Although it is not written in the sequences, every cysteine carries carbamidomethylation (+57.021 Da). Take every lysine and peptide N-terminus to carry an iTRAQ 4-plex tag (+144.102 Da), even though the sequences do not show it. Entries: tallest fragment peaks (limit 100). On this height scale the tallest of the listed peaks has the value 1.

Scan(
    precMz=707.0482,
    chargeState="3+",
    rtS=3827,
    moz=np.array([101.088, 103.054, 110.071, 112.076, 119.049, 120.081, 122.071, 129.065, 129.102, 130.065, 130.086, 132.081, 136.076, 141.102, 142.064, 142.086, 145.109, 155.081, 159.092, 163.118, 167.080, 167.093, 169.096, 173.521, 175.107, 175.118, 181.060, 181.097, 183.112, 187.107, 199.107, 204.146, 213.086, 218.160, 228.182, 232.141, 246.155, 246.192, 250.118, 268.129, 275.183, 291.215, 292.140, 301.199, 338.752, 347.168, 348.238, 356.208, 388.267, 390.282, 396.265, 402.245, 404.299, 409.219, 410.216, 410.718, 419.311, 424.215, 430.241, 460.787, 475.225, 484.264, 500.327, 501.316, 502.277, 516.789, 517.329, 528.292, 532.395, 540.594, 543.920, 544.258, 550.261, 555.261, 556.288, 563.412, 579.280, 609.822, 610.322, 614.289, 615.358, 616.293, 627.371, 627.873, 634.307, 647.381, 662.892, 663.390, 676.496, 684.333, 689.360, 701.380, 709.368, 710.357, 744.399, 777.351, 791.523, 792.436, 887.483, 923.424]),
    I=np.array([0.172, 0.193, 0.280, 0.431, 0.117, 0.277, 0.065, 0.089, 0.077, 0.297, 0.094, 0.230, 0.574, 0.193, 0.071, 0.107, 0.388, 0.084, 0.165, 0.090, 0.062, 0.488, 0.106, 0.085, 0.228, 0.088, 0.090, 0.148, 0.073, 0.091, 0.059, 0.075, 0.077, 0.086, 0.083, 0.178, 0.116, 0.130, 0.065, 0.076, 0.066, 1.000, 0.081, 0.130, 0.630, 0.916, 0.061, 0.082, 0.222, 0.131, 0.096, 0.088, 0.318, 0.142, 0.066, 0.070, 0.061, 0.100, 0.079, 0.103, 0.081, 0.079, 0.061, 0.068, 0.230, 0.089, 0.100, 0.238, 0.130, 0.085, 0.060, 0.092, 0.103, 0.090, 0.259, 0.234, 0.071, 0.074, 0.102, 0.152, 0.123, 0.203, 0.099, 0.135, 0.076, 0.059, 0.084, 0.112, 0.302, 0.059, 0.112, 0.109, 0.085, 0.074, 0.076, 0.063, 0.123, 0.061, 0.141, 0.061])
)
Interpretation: SDPTSYAGYIEDLKK, 0.99
PTMs: only the fixed ones
Cleavages seen: 11 of 14
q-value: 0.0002
Protein match: Sodium/potassium-transporting ATPase subunit beta-3 (ATP1B3, P54709)
Observed mass: 2118.123 Da
Order taken from the database: P3-Y6
Explained peaks: 136.076 [Y immonium] | 145.109 [intact tag] | 204.146 [a1] | 232.141 [b1] | 291.215 [y1] | 338.752 [y3^2] | 347.168 [b2] | 396.265 [y4^2] | 460.787 [y5^2] | 501.316 [internal DLK] | 517.329 [y6^2] | 563.412 [y2] | 614.289 [b5-18] | 627.371 [y8^2] | 627.873 [y8^2 isotope] | 662.892 [y9^2] | 663.390 [y9^2 isotope] | 676.496 [y3] | 701.380 [p-17^3] | 777.351 [b6-18] | 791.523 [y4] | 923.424 [b8]

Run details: Sample: Homo sapiens. Conditions of this sample: material: brain vessel tissue; groups in itraq mix: control and three intracranial aneurysm subgroups (pooled). The enzyme used for digestion was trypsin. The mass spectrometer used was LTQ Orbitrap, with HCD as the fragmentation method.